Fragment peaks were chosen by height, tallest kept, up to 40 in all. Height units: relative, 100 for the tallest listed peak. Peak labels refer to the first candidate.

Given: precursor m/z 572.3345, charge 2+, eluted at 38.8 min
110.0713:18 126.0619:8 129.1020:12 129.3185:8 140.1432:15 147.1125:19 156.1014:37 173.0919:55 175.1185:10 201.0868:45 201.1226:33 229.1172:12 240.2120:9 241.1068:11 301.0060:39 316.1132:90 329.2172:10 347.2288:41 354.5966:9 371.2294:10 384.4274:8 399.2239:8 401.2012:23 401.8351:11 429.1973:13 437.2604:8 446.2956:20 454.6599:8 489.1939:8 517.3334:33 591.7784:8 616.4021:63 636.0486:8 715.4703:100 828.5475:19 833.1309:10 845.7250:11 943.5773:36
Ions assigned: y1 (147.1125); y2 (347.2288); y3 (446.2956); y4 (517.3334); y5 (616.4021); y6 (715.4703); y7 (828.5475); y8 (943.5773); b2 (201.0868); b3 (316.1132); b4 (429.1973); y1-H2O (129.1020); y2-H2O (329.2172); a2 (173.0919); a4 (401.2012); DI-CO internal (201.1226); DI internal (229.1172); AVK[+72.0211] internal (371.2294)
Suggested sequence: AEDIVVAVK[+72.0211]K
Estimated confidence: 90%
Formula: C51H90N12O17 | Share of listed intensity explained: 72% | Cleavages seen: 8 of 9 | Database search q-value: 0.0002 | Order not shown by the fragments: A1-E2

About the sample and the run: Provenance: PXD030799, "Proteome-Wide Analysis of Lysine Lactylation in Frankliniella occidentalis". The sample was obtained from Frankliniella sp. BIOUG14947-G11. Sample details: material: whole insect; extract: anti-lactyllysine immunoaffinity enrichment. Digestion enzyme: trypsin. Recorded with HCD fragmentation (instrument: Q Exactive HF).